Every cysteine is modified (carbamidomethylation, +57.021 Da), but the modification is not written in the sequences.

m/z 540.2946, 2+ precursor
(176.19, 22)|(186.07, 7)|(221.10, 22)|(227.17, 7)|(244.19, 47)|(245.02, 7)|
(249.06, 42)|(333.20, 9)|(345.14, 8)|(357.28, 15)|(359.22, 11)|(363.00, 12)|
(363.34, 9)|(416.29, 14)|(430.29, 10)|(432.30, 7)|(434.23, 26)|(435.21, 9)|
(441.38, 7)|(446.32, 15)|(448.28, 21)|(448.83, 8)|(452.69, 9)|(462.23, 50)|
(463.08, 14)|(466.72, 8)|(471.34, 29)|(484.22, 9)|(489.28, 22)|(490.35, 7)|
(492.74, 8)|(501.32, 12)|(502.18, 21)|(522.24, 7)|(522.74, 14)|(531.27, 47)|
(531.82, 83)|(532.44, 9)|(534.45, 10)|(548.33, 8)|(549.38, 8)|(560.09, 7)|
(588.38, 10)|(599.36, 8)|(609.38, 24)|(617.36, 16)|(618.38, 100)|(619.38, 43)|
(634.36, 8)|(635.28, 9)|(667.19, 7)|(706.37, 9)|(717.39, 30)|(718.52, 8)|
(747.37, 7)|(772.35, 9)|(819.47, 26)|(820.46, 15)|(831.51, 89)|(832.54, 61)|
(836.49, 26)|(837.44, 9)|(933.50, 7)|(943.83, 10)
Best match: FTNVFNLPK
How sure: 99%
Elemental formula: C52H78N12O13
Monoisotopic mass: 1078.5811 Da
Precursor mass error: -6.0 ppm
Intensity explained: 63%
Bonds covered: 7 of 8
Order taken from the database: F1-T2
Fragment assignments: a2 (221.10); y2-17 (227.17); y2 (244.19); b2 (249.06); b3-18 (345.14); y3 (357.28); y6^2 (359.22); b3 (363.34); y7^2 (416.29); a4 (434.23); b4 (462.23); b4 M+1 (463.08); y4 (471.34); precursor-18^2 (531.27); b5 (609.38); y5 (618.38); y5 M+1 (619.38); b6-17 (706.37); y6 (717.39); y6 M+1 (718.52); b7-17 (819.47); b7-17 M+1 (820.46); y7 (831.51); y7 M+1 (832.54); b7 (836.49); b7 M+1 (837.44); b8 (933.50)

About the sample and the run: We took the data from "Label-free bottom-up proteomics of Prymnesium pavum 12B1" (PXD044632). The sample derives from Prymnesium parvum. Conditions of this sample: strain: 12B1; material: lyophilized cell pellet; extract: tryptic peptides (urea/SDS lysate). The proteins underwent trypsin digestion. Tandem mass spectra were obtained on Orbitrap Fusion by means of CID fragmentation. Expect fragment mass errors of up to 0.5 m/z.